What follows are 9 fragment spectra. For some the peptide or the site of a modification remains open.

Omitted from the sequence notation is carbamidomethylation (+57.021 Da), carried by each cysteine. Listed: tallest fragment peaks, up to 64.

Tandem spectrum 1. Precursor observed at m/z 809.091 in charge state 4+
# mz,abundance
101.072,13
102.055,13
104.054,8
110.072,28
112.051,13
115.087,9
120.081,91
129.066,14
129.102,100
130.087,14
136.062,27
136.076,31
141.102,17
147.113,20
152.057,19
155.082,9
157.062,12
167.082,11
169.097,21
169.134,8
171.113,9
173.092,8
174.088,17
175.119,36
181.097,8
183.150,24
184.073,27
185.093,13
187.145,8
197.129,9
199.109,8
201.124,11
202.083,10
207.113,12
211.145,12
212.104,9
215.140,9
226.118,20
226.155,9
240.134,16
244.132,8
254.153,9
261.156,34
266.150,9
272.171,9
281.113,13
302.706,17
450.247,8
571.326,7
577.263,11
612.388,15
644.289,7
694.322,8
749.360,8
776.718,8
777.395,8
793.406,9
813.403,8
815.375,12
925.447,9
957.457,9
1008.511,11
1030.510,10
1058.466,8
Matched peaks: 147.11 y1; 261.16 y2; 577.26 y5; 815.38 y7; 1058.47 y9; 694.32 y12²⁺; 644.29 b6; 129.10 y1-H2O; 130.09 y1-NH3; 244.13 y2-NH3; 749.36 y13-H2O²⁺; 240.13 b2-H2O; 185.09 b3-H2O²⁺; 102.06 Imm-E; 110.07 Imm-H
Match: KEEGAEGS[Phospho]TS[Phospho]PATEALKDITNETHNSDNK - 15%; or KEEGAEGST[Phospho]S[Phospho]PATEALKDITNETHNSDNK - 10%; or KEEGAEGSTS[Phospho]PATEALKDIT[Phospho]NETHNSDNK - 10%; or KEEGAEGSTS[Phospho]PAT[Phospho]EALKDITNETHNSDNK - 10%

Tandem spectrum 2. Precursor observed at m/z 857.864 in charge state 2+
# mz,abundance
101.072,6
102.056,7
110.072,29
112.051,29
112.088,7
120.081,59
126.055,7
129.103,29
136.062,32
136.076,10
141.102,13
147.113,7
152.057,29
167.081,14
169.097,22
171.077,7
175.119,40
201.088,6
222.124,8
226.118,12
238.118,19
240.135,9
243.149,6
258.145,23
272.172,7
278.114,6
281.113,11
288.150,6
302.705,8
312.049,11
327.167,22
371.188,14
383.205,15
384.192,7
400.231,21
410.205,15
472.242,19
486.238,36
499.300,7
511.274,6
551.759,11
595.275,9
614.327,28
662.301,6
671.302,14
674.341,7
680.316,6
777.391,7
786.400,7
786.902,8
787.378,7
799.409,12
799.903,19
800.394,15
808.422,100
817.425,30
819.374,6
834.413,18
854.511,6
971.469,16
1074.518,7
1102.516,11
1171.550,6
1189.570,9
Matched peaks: 258.15 y3; 499.30 b4; 614.33 b5; 777.39 b6; 834.41 b7; 971.47 b8; 486.24 b8²⁺; 1102.52 b9; 551.76 b9²⁺; 595.28 b10²⁺; 240.14 y3-H2O; 327.17 y4-H3PO4; 680.32 b12-H3PO4²⁺; 1074.52 a9; 101.07 Imm-Q; 110.07 Imm-H; 112.09 Imm-R-NH3; 136.08 Imm-Y
Match: RTLQDYGHMSTS[Phospho]PAA - 90%; or RTLQDYGHMST[Phospho]SPAA - 10%

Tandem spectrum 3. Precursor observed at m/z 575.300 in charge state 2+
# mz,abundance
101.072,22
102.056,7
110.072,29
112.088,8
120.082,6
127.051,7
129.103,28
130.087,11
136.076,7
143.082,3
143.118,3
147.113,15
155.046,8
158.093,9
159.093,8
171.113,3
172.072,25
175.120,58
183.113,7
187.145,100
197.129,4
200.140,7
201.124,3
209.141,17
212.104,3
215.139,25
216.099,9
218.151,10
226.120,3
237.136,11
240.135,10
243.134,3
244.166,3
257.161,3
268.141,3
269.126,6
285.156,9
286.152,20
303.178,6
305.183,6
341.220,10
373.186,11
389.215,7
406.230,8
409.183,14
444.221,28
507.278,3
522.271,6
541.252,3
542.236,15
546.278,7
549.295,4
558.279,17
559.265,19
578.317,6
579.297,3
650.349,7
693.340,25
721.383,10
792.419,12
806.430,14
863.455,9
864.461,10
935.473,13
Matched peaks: 147.11 y1; 218.15 y2; 305.18 y3; 406.23 y4; 507.28 y5; 578.32 y6; 693.34 y7; 806.43 y8; 935.47 y9; 215.14 b2; 129.10 y1-H2O; 130.09 y1-NH3; 200.14 y2-H2O; 201.12 y2-NH3; 197.13 b2-H2O; 187.15 a2; 102.06 Imm-E
Match: TLELDATTSAK - 99%

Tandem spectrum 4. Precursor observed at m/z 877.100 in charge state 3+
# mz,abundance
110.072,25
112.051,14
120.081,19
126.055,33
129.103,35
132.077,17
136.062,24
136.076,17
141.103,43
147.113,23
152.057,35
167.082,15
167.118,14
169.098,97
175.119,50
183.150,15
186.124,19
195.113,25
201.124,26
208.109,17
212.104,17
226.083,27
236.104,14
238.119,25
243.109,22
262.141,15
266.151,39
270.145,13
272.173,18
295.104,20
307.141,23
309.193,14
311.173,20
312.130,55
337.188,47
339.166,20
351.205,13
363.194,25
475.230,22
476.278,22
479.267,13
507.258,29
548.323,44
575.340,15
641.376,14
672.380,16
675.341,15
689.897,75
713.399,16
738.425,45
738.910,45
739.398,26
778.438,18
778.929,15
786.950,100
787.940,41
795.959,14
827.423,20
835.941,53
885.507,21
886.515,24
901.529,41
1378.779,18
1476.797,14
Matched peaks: 175.12 y1; 548.32 y4; 901.53 y7; 835.94 y14²⁺; 201.12 b2; 266.15 y4-NH3²⁺; 641.38 y11-H3PO4²⁺; 1378.78 y12-H3PO4; 689.90 y12-H3PO4²⁺; 738.43 y13-H3PO4²⁺; 786.95 y14-H3PO4²⁺; 827.42 y14-NH3²⁺; 270.15 b3-H2O; 337.19 int(PAPA); 136.08 Imm-Y
Match: LSSS[Phospho]PAPAPAPPPPTIS[Phospho]PQKPYIR - 45%; or LSS[Phospho]SPAPAPAPPPPTIS[Phospho]PQKPYIR - 25%; or LSSS[Phospho]PAPAPAPPPPT[Phospho]ISPQKPYIR - 10%

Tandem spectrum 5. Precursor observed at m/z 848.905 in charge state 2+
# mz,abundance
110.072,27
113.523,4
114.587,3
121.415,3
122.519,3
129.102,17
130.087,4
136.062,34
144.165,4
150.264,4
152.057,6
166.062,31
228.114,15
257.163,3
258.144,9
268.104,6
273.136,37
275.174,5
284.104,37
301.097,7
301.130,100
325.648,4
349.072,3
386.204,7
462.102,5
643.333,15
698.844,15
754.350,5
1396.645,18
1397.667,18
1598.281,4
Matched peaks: 275.17 y2; 643.33 y6; 698.84 y13²⁺; 301.13 b2; 129.10 y1-H2O; 130.09 y1-NH3; 257.16 y2-H2O; 258.14 y2-NH3; 386.20 y3-H2O; 273.14 a2; 110.07 Imm-H
Match: YHPDKNANNPAAEQK - 60%

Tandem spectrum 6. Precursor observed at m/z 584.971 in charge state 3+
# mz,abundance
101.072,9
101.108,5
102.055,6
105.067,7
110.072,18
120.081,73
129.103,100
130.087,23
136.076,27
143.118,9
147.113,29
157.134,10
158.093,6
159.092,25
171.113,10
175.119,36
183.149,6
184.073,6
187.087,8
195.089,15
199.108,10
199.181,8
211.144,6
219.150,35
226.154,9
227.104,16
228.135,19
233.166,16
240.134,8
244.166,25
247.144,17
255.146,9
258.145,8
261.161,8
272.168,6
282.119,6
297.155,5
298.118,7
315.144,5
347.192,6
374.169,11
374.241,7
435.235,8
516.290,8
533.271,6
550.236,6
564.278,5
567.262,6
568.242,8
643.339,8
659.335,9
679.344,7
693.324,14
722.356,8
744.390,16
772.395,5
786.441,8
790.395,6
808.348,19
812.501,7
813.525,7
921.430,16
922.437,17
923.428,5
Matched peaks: 147.11 y1; 347.19 y3; 533.27 y4; 790.40 y6; 226.15 b2; 722.36 b6; 129.10 y1-H2O; 130.09 y1-NH3; 258.15 y2-H2O; 772.40 y6-H2O; 105.07 b2-NH3²⁺; 101.11 a1; 374.17 int(PEF); 101.07 Imm-Q; 102.06 Imm-E; 120.08 Imm-F; 136.08 Imm-Y; 159.09 Imm-W
Match: KPEFYGIQKEWAEK - 90%

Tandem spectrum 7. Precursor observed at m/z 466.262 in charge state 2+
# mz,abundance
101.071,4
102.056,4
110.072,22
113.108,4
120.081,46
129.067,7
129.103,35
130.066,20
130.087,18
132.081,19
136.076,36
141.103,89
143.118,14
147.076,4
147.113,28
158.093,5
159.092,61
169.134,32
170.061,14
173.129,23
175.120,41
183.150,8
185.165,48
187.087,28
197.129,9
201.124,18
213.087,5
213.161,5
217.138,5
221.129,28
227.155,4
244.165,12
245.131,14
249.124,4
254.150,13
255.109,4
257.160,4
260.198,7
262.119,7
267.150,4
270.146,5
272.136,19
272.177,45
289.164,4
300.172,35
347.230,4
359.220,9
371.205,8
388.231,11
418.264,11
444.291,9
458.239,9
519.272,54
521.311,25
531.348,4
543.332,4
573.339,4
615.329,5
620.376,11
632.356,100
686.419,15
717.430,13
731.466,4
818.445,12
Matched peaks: 175.12 y1; 289.16 y2; 388.23 y3; 519.27 y4; 632.36 y5; 818.45 y6; 300.17 b2; 158.09 y1-NH3; 272.14 y2-NH3; 371.21 y3-NH3; 615.33 y5-NH3; 272.18 a2; 159.09 Imm-W
Match: LWIMVNR - 99%

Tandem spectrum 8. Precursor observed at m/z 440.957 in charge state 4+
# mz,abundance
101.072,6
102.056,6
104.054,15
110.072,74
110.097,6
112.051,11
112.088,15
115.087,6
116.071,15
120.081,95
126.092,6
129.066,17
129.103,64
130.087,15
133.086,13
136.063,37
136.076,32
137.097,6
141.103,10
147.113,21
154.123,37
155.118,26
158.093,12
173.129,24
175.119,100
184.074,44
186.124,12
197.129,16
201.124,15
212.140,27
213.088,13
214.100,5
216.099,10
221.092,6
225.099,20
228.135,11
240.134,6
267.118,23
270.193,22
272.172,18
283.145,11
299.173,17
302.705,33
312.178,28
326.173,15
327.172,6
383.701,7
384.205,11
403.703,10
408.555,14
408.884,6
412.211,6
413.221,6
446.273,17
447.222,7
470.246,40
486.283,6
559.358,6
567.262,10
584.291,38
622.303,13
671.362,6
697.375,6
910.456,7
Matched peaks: 175.12 y1; 312.18 y2; 413.22 y3; 470.25 y4; 584.29 y5; 697.38 y6; 216.10 b2; 158.09 y1-NH3; 567.26 y5-NH3; 383.70 y7-H3PO4²⁺; 910.46 y9-H3PO4; 622.30 b6-H2O; 110.07 Imm-H; 112.09 Imm-R-NH3
Match: TNSHSLLSGS[Phospho]LNGTHR - 85%; or TNSHSLLS[Phospho]GSLNGTHR - 5%; or TNSHS[Phospho]LLSGSLNGTHR - 5%

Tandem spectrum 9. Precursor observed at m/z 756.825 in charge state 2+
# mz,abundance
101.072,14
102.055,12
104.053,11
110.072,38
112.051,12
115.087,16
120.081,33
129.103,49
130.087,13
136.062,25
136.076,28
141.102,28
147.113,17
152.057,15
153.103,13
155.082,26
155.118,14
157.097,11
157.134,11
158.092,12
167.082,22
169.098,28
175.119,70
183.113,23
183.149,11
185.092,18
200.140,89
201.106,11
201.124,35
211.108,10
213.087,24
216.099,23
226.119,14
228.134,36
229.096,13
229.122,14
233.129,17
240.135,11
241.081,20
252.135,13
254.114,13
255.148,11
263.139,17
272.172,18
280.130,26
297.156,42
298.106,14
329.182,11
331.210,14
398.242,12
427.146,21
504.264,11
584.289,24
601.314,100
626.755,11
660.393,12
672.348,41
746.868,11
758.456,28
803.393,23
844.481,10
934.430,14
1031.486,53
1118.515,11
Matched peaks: 175.12 y1; 504.26 y4; 601.31 y5; 672.35 y6; 803.39 y7; 934.43 y8; 1031.49 y9; 1118.52 y10; 228.13 b2; 158.09 y1-NH3; 584.29 y5-NH3; 211.11 b2-NH3; 297.16 b3-H3PO4; 200.14 a2; 104.05 Imm-M
Match: NIS[Phospho]SPMMAPPMTR - 95%; or NISS[Phospho]PMMAPPMTR - 5%

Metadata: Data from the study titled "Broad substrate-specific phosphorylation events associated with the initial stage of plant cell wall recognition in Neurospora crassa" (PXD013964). The sample was obtained from Neurospora crassa. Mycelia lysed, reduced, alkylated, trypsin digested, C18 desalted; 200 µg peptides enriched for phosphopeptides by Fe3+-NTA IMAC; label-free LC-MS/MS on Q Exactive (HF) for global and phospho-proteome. Digestion enzyme: trypsin.